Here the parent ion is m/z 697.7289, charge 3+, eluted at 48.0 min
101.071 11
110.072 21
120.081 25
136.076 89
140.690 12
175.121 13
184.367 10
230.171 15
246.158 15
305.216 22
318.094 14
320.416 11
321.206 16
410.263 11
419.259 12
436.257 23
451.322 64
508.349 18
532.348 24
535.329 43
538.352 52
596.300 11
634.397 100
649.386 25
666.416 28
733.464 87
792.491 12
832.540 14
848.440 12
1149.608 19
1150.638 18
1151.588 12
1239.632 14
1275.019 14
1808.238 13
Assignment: (tmtpro)-MVVVVSDDYLQSK(tmtpro)
Assignment confidence: very strong, 99%
Chemical formula: C81[13C]14H157N17[15N]4O28S
Theoretical neutral mass: 2090.1579 Da
Mass error: +3.3 ppm
Explained intensity: 66%
Bond coverage: 9 of 12
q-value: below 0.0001
Organism: Mus musculus
Annotated peaks:
imm Q 101.07
imm Y 136.08
whole tag 305.22
int. SDD 318.09
b(1) 436.26
y(1) 451.32
b(2) 535.33
y(2) 538.35
b(3) 634.40
y(3)-NH3 649.39
y(3) 666.42
b(4) 733.46
b(5) 832.54
b(8) 1149.61

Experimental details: This one is from Mus musculus. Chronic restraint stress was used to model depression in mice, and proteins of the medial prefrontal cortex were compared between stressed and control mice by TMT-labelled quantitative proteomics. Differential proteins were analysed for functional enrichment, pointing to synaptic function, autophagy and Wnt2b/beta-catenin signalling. Conditions of this sample: material: medial prefrontal cortex. Digest: trypsin. Mass spectrometer used: Orbitrap Fusion Lumos.